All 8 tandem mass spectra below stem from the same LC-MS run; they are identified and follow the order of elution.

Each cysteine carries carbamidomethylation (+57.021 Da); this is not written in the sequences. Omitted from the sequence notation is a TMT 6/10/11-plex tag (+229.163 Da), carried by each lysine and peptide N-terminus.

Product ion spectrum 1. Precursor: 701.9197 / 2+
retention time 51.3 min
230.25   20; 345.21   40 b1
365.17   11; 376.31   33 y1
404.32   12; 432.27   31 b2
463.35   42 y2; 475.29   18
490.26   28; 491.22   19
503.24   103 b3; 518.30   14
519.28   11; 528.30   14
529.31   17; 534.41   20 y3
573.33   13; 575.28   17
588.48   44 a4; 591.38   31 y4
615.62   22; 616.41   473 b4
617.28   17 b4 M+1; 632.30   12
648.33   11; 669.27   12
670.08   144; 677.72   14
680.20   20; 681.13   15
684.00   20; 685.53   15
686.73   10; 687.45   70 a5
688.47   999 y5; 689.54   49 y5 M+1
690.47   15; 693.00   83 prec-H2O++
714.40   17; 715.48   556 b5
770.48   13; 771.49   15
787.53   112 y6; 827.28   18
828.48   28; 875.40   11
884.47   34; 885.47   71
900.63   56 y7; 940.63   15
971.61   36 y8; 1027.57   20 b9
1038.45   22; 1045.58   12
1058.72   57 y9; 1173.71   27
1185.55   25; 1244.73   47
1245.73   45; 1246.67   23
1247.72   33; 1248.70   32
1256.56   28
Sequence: DSALVPGASK, 0.99
Formula: C56[13C]8H109N13[15N]2O19
Calculated monoisotopic mass: 1401.8233 Da
Explained intensity: 74%

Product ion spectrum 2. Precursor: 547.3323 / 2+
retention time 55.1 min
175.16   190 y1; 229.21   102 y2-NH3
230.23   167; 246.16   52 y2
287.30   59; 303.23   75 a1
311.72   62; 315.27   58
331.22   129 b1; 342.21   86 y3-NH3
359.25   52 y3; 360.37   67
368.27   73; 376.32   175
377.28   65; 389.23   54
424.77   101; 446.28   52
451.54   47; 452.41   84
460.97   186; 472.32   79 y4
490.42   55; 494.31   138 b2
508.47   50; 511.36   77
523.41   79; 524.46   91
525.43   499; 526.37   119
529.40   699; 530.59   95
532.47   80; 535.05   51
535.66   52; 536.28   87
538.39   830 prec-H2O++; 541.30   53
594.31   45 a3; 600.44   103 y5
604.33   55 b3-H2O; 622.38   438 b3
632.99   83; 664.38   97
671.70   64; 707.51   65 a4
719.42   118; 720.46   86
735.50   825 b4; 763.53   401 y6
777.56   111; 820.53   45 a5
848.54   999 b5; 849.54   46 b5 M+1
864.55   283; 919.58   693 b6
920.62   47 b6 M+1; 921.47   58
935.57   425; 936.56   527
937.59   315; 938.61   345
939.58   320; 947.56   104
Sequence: TYQLLAR, 0.99
Formula: C47[13C]4H85N12[15N]O13
Calculated monoisotopic mass: 1092.6494 Da
Explained intensity: 47%

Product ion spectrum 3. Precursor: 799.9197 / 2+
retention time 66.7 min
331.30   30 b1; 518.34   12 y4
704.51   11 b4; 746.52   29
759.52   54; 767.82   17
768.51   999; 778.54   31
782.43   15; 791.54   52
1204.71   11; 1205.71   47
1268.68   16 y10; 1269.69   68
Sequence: TPYLTM[Oxidation]EEITR, 0.90
Formula: C67[13C]4H116N15[15N]O23S
Calculated monoisotopic mass: 1597.8224 Da
Explained intensity: 5%

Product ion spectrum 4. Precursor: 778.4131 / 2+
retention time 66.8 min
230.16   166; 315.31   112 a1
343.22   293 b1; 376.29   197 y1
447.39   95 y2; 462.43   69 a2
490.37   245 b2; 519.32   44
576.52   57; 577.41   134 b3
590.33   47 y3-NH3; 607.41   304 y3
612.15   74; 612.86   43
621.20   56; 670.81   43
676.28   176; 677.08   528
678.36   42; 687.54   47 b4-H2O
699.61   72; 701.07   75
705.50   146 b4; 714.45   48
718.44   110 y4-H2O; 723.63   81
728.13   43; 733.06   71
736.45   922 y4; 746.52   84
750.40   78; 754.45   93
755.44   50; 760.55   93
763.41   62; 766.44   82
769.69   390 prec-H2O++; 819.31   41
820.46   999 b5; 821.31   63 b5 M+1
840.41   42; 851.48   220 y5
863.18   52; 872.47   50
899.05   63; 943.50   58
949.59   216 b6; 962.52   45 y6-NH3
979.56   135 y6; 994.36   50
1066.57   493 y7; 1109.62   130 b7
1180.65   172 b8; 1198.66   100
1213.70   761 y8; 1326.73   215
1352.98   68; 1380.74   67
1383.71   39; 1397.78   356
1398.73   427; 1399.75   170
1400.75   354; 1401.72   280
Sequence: LFSQDECAK, 0.99
Formula: C62[13C]8H112N14[15N]2O21S
Calculated monoisotopic mass: 1554.8118 Da
Explained intensity: 58%

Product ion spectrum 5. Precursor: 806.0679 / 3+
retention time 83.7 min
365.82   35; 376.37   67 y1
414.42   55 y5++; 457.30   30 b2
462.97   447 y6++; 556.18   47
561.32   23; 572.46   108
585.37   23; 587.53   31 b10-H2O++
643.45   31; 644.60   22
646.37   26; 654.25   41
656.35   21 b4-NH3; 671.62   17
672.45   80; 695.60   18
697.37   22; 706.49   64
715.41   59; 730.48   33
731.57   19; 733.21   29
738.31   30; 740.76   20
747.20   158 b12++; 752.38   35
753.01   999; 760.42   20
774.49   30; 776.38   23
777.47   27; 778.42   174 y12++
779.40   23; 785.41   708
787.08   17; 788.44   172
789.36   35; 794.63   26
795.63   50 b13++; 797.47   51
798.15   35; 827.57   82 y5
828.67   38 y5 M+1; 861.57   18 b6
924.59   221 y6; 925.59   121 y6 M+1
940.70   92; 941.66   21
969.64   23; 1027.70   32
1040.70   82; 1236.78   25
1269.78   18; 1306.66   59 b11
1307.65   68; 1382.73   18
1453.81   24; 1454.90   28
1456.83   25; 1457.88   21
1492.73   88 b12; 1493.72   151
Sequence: QVSEGMDGSADWPPPQEK, 0.90
Formula: C99[13C]8H164N24[15N]2O35S
Calculated monoisotopic mass: 2415.1782 Da
Explained intensity: 32%

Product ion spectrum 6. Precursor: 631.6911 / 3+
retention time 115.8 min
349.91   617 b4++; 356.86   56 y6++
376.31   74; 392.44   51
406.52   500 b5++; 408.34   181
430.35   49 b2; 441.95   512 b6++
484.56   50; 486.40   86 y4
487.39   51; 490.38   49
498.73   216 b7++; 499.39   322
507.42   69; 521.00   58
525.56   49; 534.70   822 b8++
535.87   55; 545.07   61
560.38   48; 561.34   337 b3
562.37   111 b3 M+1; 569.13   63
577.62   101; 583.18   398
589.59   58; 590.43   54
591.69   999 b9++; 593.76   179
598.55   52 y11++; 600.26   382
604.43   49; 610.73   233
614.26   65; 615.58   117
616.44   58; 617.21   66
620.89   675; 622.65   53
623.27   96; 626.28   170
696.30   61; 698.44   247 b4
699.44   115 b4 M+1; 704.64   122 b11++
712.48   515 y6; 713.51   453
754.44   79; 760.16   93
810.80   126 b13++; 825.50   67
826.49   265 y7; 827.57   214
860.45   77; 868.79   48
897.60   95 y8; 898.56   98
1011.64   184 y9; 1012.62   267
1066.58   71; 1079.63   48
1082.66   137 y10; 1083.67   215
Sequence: SLMHLANANPEVLVR, 0.99
Formula: C80[13C]4H142N23[15N]O23S
Calculated monoisotopic mass: 1892.0505 Da
Explained intensity: 52%

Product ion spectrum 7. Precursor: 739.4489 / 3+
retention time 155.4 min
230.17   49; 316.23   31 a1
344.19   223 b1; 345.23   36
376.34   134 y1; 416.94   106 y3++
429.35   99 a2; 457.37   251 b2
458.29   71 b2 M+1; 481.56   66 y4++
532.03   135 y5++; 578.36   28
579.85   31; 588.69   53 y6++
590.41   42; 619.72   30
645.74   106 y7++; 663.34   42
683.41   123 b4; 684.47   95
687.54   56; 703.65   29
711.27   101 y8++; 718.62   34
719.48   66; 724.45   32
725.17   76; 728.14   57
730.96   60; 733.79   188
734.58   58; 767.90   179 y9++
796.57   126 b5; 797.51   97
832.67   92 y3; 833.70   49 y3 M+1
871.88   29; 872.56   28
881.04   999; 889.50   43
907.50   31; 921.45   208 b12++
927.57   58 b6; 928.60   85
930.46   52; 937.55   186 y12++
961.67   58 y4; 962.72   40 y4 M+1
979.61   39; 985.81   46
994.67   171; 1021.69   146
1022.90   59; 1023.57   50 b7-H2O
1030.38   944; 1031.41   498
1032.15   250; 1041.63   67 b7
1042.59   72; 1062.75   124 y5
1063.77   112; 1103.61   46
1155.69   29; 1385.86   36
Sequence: NLPEIMNITEVKK, 0.99
Formula: C91[13C]12H177N20[15N]3O27S
Calculated monoisotopic mass: 2215.3219 Da
Explained intensity: 36%

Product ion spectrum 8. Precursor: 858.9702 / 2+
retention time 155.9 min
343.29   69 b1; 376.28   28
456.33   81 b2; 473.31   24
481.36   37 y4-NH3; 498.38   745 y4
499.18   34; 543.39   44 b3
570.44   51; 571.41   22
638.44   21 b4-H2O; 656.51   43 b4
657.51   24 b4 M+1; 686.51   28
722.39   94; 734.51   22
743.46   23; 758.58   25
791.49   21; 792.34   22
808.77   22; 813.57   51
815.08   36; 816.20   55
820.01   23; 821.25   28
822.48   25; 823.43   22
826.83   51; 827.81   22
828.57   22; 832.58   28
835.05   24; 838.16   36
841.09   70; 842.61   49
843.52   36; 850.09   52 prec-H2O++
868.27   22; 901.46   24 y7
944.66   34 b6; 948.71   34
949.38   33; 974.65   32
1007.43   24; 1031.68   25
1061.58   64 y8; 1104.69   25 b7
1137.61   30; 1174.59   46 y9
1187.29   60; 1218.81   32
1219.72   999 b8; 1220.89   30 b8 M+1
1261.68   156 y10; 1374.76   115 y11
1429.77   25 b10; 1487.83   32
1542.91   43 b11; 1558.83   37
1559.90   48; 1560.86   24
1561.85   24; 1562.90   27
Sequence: LISLCQCDPILR, 0.99
Formula: C71[13C]4H130N19[15N]O21S2
Calculated monoisotopic mass: 1715.9265 Da
Explained intensity: 64%

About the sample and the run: Organism(s): Homo sapiens. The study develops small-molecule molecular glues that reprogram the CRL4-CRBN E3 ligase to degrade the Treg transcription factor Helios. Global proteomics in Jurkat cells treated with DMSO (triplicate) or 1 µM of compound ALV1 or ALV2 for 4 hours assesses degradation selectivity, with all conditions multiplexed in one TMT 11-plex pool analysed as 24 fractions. Sample details: run type: fraction series; strain: Jurkat; material: cells; health: T-cell acute lymphoblastic leukemia cell line; time: 4 hours; tmt channels: vehicle (DMSO) x3, ALV1 1 µM, ALV2 1 µM; fraction: 10. Digestion enzyme: trypsin. MS2 spectra: CID, acquired on Orbitrap Fusion Lumos. Low-resolution MS/MS; allow 0.5 m/z on fragment masses.